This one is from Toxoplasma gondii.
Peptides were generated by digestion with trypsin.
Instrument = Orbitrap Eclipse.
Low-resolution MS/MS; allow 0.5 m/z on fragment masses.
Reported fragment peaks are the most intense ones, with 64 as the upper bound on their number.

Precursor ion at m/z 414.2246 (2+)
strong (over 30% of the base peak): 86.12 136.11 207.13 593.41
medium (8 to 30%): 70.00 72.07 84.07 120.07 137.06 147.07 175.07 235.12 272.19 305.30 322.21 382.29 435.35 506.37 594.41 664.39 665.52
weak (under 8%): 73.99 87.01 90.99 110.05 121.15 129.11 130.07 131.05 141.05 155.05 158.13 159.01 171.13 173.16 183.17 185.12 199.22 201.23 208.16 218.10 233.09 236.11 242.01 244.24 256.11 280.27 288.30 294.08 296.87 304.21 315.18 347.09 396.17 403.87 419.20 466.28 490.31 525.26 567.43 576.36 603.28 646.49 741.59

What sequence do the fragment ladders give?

For the precursor at m/z 414.2246 in charge state 2+, the neutral mass is 826.435 Da.

We read the y series from the C-terminus, starting from water plus a proton (19.018):
y1 175.07: +156.05 = R
y3 435.35: +260.28 = maybe E + M, or F + L/I, or L/I + M(+15.99), or P + Y; order not shown
y4 506.37: +71.02 = A
y5 593.41: +87.04 = S
y6 664.39: +70.98 = A
The gap from the last y ion to the whole peptide (MH+) is 163.05, which corresponds to Y

So far the sequence reads YASA[260.28 Da]R, with masses in place of the unread parts.

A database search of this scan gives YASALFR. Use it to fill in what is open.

Gap 260.28 -> LF (260.152)
Calculated mass 826.434 Da; observed 826.435 Da.

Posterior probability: 0.98
Fragment matches:
- 86.12: immonium L/I
- 120.07: immonium F
- 158.13: y1-NH3
- 175.07: y1
- 207.13: a2
- 235.12: b2
- 305.30: y2-NH3
- 322.21: b3 or y2
- 435.35: y3
- 506.37: y4
- 576.36: y5-NH3
- 593.41: y5
- 646.49: y6-H2O
- 664.39: y6
- 665.52: y6 M+1